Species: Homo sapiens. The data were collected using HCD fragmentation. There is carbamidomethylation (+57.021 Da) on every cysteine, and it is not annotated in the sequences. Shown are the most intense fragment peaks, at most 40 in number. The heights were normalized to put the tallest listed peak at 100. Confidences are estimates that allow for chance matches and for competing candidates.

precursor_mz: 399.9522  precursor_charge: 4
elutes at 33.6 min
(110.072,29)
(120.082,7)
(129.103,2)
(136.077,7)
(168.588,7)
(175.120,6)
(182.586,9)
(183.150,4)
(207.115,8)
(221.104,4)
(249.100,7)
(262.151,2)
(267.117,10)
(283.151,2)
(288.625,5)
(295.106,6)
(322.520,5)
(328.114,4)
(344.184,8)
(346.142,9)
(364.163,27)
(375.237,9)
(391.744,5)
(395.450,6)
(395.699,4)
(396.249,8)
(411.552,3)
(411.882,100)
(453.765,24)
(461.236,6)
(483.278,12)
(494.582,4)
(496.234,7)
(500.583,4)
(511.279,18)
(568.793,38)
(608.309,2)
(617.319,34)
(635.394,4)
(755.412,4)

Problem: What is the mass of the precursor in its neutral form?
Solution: Take the m/z, subtract 1.00728, multiply what remains by 4, and you get 1595.780 Da.

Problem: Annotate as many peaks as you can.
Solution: 175.12 y_1 +R; 262.15 y_2 +S; 375.24 y_3 +L; 635.39 y_5 +FI; 396.25 y_6++ +R; 453.77 y_7++ +D; 511.28 y_8++ +N(deam); 568.79 y_9++ +D; 617.32 y_10++ +P; 411.88 y_10+++; 500.58 y_12+++ +EH; 364.16 b_3 +PEH; 182.59 b_3++; 288.63 b_5++ +PD; 346.14 b_6++ +N(deam); 608.31 y_10-H2O++; 395.45 precursor-H2O++++; 395.70 precursor-NH3++++; 328.11 int PDN(deam); 110.07 H immonium; 120.08 F immonium

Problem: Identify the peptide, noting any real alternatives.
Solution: PEHPDN(deam)DRFILSR (high)